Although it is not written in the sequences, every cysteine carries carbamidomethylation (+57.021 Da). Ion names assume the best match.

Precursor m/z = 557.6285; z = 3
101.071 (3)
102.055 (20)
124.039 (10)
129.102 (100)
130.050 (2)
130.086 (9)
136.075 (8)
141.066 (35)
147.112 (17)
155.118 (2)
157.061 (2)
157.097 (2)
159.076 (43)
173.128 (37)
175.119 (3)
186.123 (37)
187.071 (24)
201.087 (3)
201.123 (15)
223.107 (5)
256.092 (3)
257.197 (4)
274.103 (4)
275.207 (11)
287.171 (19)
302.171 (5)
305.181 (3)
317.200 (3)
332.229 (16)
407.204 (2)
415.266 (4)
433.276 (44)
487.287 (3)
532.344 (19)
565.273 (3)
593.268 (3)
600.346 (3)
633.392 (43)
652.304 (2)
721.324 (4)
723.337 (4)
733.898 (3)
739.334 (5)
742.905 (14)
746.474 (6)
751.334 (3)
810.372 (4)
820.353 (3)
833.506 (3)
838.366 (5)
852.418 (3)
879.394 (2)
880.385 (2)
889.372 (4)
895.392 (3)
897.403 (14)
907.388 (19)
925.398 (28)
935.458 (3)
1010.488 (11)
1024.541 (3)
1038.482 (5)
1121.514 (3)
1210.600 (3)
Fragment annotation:
ion	m/z
y1	147.11
y2	275.21
y3	332.23
y4	433.28
y5	532.34
y6	633.39
y6^2+	317.20
y7	746.47
y8	833.51
y14^2+	742.91
b2	187.07
b3	274.10
b5	593.27
b7	751.33
b8	838.37
b9	925.40
b10	1038.48
y1-H2O	129.10
y1-NH3	130.09
y2-H2O	257.20
y4-H2O	415.27
y14-H2O^2+	733.90
b3-H2O	256.09
b8-H2O	820.35
b9-H2O	907.39
b11-H2O	1121.51
a2	159.08
a5	565.27
a7	723.34
a8	810.37
a9	897.40
a10	1010.49
internal SI-CO	173.13
internal GK	186.12
internal SI	201.12
internal TGK	287.17
internal SIT	302.17
internal SYR	407.20
E immonium	102.06
Y immonium	136.08
Sequence: GESYRGTSSITVTGKK 99%
Chemical formula: C70H119N21O26; Calculated mass: 1669.8635 Da; Mass error: +0.1 ppm; Share of listed intensity explained: 85%; Bonds covered: 12 of 15; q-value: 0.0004

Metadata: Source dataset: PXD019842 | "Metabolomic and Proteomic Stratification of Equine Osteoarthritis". The sample was sourced from Equus caballus. Sample details: material: synovial fluid; extract: ProteoMiner depleted. Enzymatic digestion was performed using trypsin. MS/MS acquired on Q Exactive.